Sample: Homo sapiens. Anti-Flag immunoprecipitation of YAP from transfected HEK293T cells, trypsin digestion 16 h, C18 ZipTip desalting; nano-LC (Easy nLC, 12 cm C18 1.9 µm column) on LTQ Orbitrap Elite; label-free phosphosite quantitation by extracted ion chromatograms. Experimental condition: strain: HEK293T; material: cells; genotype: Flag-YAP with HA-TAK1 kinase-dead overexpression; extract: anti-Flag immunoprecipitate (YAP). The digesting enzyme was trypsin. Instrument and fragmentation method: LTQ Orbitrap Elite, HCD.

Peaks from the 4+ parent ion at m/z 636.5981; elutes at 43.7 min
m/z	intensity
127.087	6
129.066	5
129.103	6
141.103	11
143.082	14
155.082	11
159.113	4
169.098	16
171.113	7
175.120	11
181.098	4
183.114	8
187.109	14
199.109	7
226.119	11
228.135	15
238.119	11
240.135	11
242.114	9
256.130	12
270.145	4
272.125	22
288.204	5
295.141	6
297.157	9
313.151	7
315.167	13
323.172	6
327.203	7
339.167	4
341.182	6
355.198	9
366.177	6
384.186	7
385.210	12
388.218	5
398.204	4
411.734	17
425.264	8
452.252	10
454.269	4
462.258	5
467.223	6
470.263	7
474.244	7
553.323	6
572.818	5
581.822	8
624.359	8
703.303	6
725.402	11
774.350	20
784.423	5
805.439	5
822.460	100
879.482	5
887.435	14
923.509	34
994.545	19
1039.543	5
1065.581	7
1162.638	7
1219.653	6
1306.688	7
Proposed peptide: GAVSPGTLTPTGVVSGPAATPTAQHLR
Probability correct: 0.99
Mods: none
Calculated mass: 2542.3503 Da
Explained intensity: 77%
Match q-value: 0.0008
Source protein: Transcriptional coactivator YAP1 (YAP1, P46937)
Position in protein: 135-161
Precursor neutral mass: 2542.363 Da
Stretches of unproven order: G1-A2, P5-T9, P10-G12
Assignments: 175.120 = y1, 288.204 = y2, 425.264 = y3, 553.323 = y4, 624.359 = y5, 725.402 = y6, 822.460 = y7, 411.734 = y7^2, 923.509 = y8, 462.258 = y8^2, 994.545 = y9, 1065.581 = y10, 1162.638 = y11, 581.822 = y11^2, 388.218 = y11^3, 1219.653 = y12, 1306.688 = y13, 129.066 = b2, 228.135 = b3, 315.167 = b4, 784.423 = b9, 1039.543 = b12, 805.439 = y7-17, 572.818 = y11-18^2, 297.157 = b4-18, 127.087 = int PG-28, 141.103 = int PA-28, 143.082 = int AA, 155.082 = int PG, 159.113 = int VS-28, 169.098 = int PA, 171.113 = int AV, 181.098 = int TP-18, 187.109 = int VS, 199.109 = int TP, 226.119 = int GPA, 238.119 = int PGT-18, 240.135 = int PAA, 242.114 = int SPG, 256.130 = int PGT, 270.145 = int ATP, 313.151 = int SGPA, 341.182 = int VSPG, 355.198 = int AVSP, 398.204 = int PTAQ, 454.269 = int PTGVV, 470.263 = int PGTLT